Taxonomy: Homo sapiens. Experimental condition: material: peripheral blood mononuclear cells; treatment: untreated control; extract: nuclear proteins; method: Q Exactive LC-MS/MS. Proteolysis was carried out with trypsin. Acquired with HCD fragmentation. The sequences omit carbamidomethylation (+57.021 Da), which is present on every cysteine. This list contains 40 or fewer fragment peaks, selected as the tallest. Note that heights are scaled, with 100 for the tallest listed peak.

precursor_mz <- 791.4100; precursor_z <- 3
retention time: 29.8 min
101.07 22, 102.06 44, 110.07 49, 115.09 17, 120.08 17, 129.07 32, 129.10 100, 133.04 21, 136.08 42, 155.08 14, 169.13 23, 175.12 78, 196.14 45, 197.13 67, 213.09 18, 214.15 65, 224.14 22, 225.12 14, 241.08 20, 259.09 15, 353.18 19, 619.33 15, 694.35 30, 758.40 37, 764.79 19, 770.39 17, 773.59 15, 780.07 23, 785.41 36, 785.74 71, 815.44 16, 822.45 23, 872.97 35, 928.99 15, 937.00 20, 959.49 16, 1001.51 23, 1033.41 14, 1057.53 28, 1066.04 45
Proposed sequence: QIEEQTKKAQQELEEQTRR
Chance of being right: 90%
Alternatives: none in contention
Modifications: none | Theoretical neutral mass: 2371.2092 Da | Cleavages seen: 8 of 18 | Species: Homo sapiens | Observed mass: 2371.208 Da
Identified fragments:
175.12: y1 +R
694.35: y11^2+
758.40: y12^2+ +K
822.45: y13^2+ +K
872.97: y14^2+ +T
937.00: y15^2+ +Q
1001.51: y16^2+ +E
1066.04: y17^2+ +E
1057.53: y17-17^2+
224.14: b2-18
225.12: b2-17
353.18: b3-18
101.07: a1
214.15: a2
785.41: precursor-18^3+
785.74: precursor-17^3+
241.08: int(EE-18)
259.09: int(EE)
102.06: imm E